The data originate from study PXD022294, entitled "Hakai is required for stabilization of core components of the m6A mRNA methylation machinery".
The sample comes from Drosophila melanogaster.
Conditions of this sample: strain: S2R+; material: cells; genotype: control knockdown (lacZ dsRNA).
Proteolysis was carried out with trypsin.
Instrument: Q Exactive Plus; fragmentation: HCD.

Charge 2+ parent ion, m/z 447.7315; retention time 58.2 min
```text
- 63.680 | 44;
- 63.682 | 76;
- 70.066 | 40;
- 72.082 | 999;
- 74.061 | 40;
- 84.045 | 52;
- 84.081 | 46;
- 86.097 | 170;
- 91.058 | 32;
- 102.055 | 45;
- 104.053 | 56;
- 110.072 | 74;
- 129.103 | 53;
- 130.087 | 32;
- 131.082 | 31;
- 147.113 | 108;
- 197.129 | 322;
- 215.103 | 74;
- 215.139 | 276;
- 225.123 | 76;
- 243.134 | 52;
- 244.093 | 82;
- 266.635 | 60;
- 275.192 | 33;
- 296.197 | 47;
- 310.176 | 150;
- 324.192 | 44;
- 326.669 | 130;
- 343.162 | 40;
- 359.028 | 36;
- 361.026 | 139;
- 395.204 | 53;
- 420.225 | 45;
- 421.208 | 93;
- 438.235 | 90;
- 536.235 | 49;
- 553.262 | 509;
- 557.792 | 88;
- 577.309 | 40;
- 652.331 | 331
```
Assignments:
147.113: y1 +K
310.176: y2 +Y
438.235: y3 +Q
553.262: y4 +D
652.331: y5 +V
326.669: y5++
243.134: b2 +EL
129.103: y1-H2O
130.087: y1-NH3
420.225: y3-H2O
421.208: y3-NH3
536.235: y4-NH3
225.123: b2-H2O
324.192: b3-H2O
102.055: a1
215.139: a2
215.103: internal-VD
244.093: internal-DQ
343.162: internal-VDQ
72.082: imm(V)
84.045: imm(E-H2O)
84.081: imm(K-NH3)
86.097: imm(L/I)
Putative peptide: ELVDQYK (confidence 0.99)
PTMs: none; Formula: C40H63N9O14; Precursor error: -1.1 ppm; Observed mass: 893.448 Da; Order not shown by the fragments: E1-L2